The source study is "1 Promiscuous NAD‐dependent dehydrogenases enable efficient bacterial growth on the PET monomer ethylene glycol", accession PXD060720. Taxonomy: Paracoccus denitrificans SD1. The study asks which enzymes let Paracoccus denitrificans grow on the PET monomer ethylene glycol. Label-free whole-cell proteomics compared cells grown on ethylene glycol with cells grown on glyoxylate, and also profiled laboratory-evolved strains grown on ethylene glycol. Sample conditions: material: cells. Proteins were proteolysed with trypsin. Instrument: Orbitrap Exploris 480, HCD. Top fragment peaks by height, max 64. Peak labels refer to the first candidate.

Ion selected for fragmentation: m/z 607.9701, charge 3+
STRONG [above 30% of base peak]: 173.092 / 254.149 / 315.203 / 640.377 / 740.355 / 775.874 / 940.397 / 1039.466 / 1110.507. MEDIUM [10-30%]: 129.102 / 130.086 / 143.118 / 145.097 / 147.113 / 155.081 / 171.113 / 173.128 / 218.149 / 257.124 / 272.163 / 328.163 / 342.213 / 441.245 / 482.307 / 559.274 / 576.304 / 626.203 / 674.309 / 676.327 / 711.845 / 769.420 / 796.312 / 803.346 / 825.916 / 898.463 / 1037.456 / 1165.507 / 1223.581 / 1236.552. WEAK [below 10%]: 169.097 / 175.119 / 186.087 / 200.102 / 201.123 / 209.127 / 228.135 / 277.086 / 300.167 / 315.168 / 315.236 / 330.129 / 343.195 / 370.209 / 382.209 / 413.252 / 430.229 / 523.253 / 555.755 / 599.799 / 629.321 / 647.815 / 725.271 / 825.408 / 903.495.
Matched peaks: 147.113 [y1 +K], 218.149 [y2 +A], 315.203 [y3 +P], 430.229 [y4 +D], 559.274 [y5 +E], 803.346 [y7 +ED], 940.397 [y8 +H], 1039.466 [y9 +V], 1110.507 [y10 +A], 555.755 [y10²⁺], 1223.581 [y11 +L], 647.815 [y12²⁺ +A], 676.327 [y13²⁺ +G], 711.845 [y14²⁺ +A], 740.355 [y15²⁺ +G], 775.874 [y16²⁺ +A], 825.408 [y17²⁺ +V], 173.092 [b2 +AT], 272.163 [b3 +V], 343.195 [b4 +A], 129.102 [y1-H2O], 130.086 [y1-NH3], 201.123 [y2-NH3], 155.081 [b2-H2O], 254.149 [b3-H2O], 382.209 [b5-H2O], 145.097 [a2], 143.118 [VA-CO internal], 169.097 [PA internal], 171.113 [VA internal], 186.087 [GAG internal], 200.102 [AGA internal], 228.135 [VAG internal], 257.124 [AGAG internal]
Proposed sequence: ATVAGAGALAVHEDEDPAK
Reliability: very strong, 99%
PTMs: none | Calculated mass: 1820.8905 Da | Mass error: -1.1 ppm | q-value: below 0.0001 | Source protein: Pyrroline-5-carboxylate reductase (proC, A1B446) | Position in protein: 203-221 | Organism: Paracoccus denitrificans | Measured neutral mass: 1820.888 Da